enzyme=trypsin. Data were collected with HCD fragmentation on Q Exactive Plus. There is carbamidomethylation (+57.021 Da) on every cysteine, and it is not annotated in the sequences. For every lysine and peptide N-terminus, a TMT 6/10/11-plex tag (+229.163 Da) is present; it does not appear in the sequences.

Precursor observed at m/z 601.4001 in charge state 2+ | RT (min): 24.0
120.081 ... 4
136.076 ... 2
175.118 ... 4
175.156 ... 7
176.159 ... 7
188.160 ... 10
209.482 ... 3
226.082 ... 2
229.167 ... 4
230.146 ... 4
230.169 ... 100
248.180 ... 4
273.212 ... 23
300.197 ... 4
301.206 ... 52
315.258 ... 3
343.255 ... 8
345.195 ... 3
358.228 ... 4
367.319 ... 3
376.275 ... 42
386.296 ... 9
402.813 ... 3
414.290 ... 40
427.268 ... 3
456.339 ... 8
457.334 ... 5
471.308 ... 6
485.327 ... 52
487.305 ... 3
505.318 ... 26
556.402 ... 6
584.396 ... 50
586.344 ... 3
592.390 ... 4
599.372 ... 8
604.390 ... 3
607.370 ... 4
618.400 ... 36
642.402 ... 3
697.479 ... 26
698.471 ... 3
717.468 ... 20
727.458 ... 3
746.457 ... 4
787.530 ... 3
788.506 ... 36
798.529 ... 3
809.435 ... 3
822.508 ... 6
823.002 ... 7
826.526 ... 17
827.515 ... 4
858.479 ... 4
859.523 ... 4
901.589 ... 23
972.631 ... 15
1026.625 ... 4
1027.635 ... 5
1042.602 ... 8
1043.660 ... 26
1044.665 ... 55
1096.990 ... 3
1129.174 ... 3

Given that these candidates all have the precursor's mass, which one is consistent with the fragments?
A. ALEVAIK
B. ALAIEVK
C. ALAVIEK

Choice C, ALAVIEK.

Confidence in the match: 99%
Fragment annotation: 230.17 (tag ion) | 273.21 (a1+) | 301.21 (b1+) | 376.28 (y1+) | 386.30 (a2+) | 414.29 (b2+) | 457.33 (a3+) | 485.33 (b3+) | 487.31 (y2-H2O+) | 505.32 (y2+) | 556.40 (a4+) | 584.40 (b4+) | 592.39 (parent-H2O++) | 618.40 (y3+) | 697.48 (b5+) | 717.47 (y4+) | 788.51 (y5+) | 798.53 (a6+) | 826.53 (b6+) | 901.59 (y6+)